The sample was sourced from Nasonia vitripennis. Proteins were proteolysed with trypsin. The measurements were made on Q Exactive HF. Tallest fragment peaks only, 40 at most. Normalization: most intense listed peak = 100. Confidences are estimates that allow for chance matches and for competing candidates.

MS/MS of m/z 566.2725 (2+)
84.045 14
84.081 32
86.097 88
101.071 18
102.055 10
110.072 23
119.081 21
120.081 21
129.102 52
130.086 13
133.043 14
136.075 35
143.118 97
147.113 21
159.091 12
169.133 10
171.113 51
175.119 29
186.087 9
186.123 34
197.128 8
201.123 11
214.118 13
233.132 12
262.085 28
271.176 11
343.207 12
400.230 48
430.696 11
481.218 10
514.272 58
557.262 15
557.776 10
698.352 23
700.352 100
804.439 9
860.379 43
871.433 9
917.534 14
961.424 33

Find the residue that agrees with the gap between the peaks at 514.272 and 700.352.
The step is 186.080; tryptophan (W) has residue mass 186.079 and matches it.

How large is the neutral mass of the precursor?
The expression (m/z − 1.00728) × 2 evaluates to 1130.530 Da.

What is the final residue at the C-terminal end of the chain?
It is arginine (R).

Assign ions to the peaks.
175.119 = y(1) | 343.207 = y(3) | 400.230 = y(4) | 514.272 = y(5) | 700.352 = y(6) | 860.379 = y(7) | 430.696 = y(7) 2+ | 961.424 = y(8) | 481.218 = y(8) 2+ | 171.113 = b(2) | 143.118 = a(2) | 557.262 = precursor-H2O 2+ | 262.085 = int. TC[Carbamidomethyl] | 86.097 = imm L/I | 133.043 = imm C(cam) | 159.091 = imm W

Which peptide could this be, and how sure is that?
GLTC[Carbamidomethyl]WNGPAR - very strong, 99%